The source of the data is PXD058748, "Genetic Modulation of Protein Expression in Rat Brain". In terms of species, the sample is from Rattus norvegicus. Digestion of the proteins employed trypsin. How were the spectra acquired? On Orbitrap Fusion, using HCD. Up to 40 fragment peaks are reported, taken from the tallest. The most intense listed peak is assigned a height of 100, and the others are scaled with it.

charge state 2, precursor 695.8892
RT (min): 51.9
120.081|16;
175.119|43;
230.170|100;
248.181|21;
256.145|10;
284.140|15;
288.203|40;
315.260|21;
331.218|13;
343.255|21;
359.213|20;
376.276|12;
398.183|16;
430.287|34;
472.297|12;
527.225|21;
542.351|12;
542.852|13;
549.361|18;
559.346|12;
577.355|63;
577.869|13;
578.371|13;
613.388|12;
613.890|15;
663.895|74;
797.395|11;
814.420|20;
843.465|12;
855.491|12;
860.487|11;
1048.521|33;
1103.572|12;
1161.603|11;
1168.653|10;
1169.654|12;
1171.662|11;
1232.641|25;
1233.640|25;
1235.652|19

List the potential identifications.
[TMT6plex]-ISFPWNEIR
How sure: 0.99

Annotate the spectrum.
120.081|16 immonium F;
175.119|43 y1;
230.170|100 cleaved tag;
248.181|21 ?;
256.145|10 internal PW-CO;
284.140|15 internal PW;
288.203|40 y2;
315.260|21 a1;
331.218|13 ?;
343.255|21 b1;
359.213|20 ?;
376.276|12 ?;
398.183|16 internal PWN;
430.287|34 b2;
472.297|12 ?;
527.225|21 internal PWNE;
542.351|12 ?;
542.852|13 ?;
549.361|18 a3;
559.346|12 b3-H2O;
577.355|63 b3;
577.869|13 ?;
578.371|13 ?;
613.388|12 ?;
613.890|15 ?;
663.895|74 ?;
797.395|11 y6-NH3;
814.420|20 y6;
843.465|12 ?;
855.491|12 ?;
860.487|11 b5;
1048.521|33 y8;
1103.572|12 b7;
1161.603|11 ?;
1168.653|10 ?;
1169.654|12 ?;
1171.662|11 ?;
1232.641|25 ?;
1233.640|25 ?;
1235.652|19 ?

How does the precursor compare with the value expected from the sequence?
The theoretical m/z is 695.8877, which gives an error of +2.2 ppm.

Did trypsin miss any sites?
Missed sites: 0.

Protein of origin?
Merlin (Nf2, Q63648), residues 250 to 258.

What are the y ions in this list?
y1, y2, y6 and y8.